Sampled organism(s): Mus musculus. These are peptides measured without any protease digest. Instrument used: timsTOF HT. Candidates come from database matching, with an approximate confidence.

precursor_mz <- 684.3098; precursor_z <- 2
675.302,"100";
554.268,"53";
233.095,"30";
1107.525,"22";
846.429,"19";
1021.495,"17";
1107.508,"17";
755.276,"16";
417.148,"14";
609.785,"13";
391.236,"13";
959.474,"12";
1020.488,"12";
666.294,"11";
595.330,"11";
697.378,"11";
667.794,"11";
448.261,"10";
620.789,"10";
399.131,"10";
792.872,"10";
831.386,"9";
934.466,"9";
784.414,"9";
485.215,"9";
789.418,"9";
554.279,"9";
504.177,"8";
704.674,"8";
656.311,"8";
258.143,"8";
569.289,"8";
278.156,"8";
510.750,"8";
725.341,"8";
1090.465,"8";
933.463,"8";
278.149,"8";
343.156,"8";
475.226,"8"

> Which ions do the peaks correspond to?
278.156 y2 +KM
391.236 y3 +L
448.261 y4 +G
595.330 y5 +F
789.418 y7 +GH
846.429 y8 +G
933.463 y9 +S
1020.488 y10 +S
510.750 y10 2+
1107.525 y11 +S
554.268 y11 2+
1090.465 b11
609.785 b12 2+ +K
417.148 b4-H2O
504.177 b5-H2O
755.276 b8-H2O
233.095 a2
675.302 precursor-H2O 2+
934.466 y9 iso1

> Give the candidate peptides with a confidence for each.
- EMSSSGGHFGLKM (99%)

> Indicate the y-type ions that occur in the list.
y2, y3, y4, y5, y7, y8, y9, y10 and y11.

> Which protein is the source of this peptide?
Seminal vesicle secretory protein 5 (Svs5, P30933), residues 88 to 100.

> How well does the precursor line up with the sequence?
theoretical_mz=684.3078; error=+3.0 ppm.